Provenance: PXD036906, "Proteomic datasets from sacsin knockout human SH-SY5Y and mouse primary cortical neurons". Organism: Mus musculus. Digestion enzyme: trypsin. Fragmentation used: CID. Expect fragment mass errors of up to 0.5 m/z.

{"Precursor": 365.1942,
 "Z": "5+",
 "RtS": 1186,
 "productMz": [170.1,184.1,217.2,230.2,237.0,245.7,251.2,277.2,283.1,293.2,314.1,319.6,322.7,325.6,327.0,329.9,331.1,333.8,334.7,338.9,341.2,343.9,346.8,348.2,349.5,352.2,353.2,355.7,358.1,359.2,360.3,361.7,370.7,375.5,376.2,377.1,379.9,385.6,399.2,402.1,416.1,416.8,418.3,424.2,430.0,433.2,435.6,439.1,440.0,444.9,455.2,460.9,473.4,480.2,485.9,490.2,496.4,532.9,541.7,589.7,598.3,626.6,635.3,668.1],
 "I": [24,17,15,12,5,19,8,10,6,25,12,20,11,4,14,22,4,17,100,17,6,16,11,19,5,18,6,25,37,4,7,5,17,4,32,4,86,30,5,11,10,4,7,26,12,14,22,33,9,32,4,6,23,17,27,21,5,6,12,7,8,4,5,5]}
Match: [+229.1629]-HGEDYNHIHGGK[+229.1629], very strong
Chemical formula: C74[13C]8H122N22[15N]2O23 | Theoretical neutral mass: 1820.9324 Da | Matched intensity: 42% | From protein: Polyglutamylase complex subunit TTLL1 (Ttll1, Q91V51) | Protein's organism: Mus musculus | Residues the ladder does not order: none
Assigned peaks: 184.1 is b1²⁺, 217.2 is y2²⁺, 277.2 is b3²⁺, 334.7 is b4²⁺, 358.1 is y1-H2O, 376.2 is y1, 377.1 is y1 iso1, 385.6 is y8³⁺, 416.1 is b5²⁺ or y2-NH3, 424.2 is b2, 433.2 is y2, 439.1 is y6²⁺, 444.9 is b9³⁺, 473.4 is b6²⁺, 490.2 is y3, 496.4 is y7²⁺, 541.7 is b7²⁺, 598.3 is b8²⁺, 635.3 is y9²⁺